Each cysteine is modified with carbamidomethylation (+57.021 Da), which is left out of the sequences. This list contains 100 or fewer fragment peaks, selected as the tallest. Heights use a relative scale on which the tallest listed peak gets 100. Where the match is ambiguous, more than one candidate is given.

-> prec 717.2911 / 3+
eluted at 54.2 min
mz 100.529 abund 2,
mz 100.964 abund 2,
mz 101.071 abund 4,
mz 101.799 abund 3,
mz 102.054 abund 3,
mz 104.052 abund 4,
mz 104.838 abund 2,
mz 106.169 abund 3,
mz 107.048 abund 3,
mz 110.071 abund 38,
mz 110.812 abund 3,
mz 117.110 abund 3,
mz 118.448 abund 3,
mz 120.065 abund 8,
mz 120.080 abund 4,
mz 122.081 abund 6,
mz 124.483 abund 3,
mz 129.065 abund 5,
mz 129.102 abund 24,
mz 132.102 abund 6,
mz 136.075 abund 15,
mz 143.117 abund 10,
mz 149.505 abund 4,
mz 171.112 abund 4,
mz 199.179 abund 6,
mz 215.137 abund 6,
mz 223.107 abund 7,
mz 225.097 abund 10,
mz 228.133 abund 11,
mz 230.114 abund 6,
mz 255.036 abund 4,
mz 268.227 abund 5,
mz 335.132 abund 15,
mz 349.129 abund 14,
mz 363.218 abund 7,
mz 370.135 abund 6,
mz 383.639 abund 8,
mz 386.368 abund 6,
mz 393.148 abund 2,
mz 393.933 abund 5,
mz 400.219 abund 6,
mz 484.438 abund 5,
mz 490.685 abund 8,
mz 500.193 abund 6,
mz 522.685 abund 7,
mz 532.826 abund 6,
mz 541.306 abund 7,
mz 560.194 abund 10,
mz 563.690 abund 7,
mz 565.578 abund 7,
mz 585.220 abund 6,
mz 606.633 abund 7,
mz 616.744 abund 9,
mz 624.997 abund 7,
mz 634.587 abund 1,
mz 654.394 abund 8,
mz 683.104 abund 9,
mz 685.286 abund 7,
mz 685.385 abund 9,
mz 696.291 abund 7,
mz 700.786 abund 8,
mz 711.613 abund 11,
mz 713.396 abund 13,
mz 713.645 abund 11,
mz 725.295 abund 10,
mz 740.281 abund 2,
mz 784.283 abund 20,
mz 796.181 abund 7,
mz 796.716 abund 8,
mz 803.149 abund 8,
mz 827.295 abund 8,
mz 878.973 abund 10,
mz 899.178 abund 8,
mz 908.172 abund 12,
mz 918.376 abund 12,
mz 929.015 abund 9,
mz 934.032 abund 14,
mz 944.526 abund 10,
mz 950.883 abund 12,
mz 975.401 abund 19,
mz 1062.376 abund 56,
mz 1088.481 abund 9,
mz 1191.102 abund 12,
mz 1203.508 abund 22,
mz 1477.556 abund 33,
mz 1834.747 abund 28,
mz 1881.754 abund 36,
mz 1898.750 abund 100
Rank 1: HSM(+15.99)GMHSYDLGMNHLGDMT (prob. 50%); HSMGM(+15.99)HSYDLGMNHLGDMT (prob. 45%)
The site of the modification is ambiguous.
Neutral mass: 2148.851 Da
Interpreted peaks for the first candidate: [(102.05, "y1-H2O"), (104.05, "immonium M"), (110.07, "immonium H"), (120.07, "y1"), (136.08, "immonium Y"), (225.10, "b2"), (349.13, "b6 2+"), (383.64, "b7-H2O 2+"), (522.69, "b9-H2O 2+"), (560.19, "b5"), (616.74, "b11 2+"), (711.61, "precursor-NH3 3+"), (784.28, "b7"), (918.38, "y8"), (975.40, "y9"), (1062.38, "b9"), (1088.48, "y10"), (1203.51, "y11"), (1477.56, "b13"), (1881.75, "b17-H2O")]

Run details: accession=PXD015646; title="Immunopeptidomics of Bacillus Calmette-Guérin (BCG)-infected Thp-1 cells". Experimental condition: organism: Homo sapiens infected with Mycobacterium bovis BCG; strain: THP-1; material: macrophage-like cells (PMA-differentiated); treatment: infection with BCG-GFP; extract: HLA class I-bound peptides (W6/32 immunoprecipitation); fraction: pooled odd HPLC fractions. Was there a digestion step? No, the peptides were measured without protease treatment. Instrument: Orbitrap Fusion Lumos.